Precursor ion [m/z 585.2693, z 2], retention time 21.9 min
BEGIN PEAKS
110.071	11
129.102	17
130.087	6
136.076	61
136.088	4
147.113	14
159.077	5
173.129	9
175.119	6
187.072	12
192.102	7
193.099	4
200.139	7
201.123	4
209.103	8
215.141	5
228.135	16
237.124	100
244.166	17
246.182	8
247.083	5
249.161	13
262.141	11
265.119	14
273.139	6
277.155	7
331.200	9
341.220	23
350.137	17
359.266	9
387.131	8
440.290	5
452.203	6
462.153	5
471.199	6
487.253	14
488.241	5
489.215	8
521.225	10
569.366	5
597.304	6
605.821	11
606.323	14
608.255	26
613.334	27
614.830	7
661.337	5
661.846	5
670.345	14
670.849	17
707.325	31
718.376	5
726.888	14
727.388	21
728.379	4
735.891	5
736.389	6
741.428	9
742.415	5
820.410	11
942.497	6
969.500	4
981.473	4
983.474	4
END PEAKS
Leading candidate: GEYLVSGSDDK
P(correct): 0.99
Modifications: none
Elemental formula: C49H76N12O21
Explained intensity: 29%
Backbone bonds with an ion: 7 of 10
Source protein: Ribosome biogenesis protein BOP1 homolog (CG5033, Q7K0Y1)
Location: 459-469
Measured neutral mass: 1168.524 Da
Annotation:
129.102,y1-H2O
130.087,y1-NH3
136.076,immonium Y
147.113,y1
159.077,a2
187.072,b2
262.141,y2
350.137,b3
521.225,y5
608.255,y6
707.325,y7
820.410,y8
983.474,y9

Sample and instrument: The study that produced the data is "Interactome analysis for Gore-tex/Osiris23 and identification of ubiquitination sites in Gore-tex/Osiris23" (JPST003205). Organism: Drosophila melanogaster. The study asks how the ER protein Gore-tex/Osiris23 (Gox) drives nanopore formation in Drosophila olfactory hair cuticle through ER-phagy and endocytosis. Affinity purification mass spectrometry of tagged Gox expressed in S2 cells was used to find interacting proteins, and a PTM analysis mapped Gox ubiquitination sites. Sample conditions: strain: Schneider 2 (S2) cells; material: cultured cells; medium: Sf-900II serum-free medium. The proteins underwent trypsin digestion.